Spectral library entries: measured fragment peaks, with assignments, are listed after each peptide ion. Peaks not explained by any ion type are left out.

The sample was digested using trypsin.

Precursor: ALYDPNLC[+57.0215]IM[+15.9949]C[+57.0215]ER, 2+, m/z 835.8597
175.120 331 y1
185.128 332 b2
464.195 398 y3
547.229 421 y8-H2O²⁺
611.223 134 y4
820.348 331 y6-CH4SO
884.323 415 y6
933.431 547 y7-CH4SO
1111.433 132 y8
1144.527 999 y9-CH4SO
1208.534 350 y9
Reliability: confident

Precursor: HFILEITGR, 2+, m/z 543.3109
110.076 616 a1
215.130 404 y4-NH3²⁺
257.144 733 a2
285.136 278 b2
380.210 500 b3-H2O
446.284 166 y4
575.323 111 y5
688.394 252 y6
801.495 999 y7
948.527 613 y8
Reliability: confident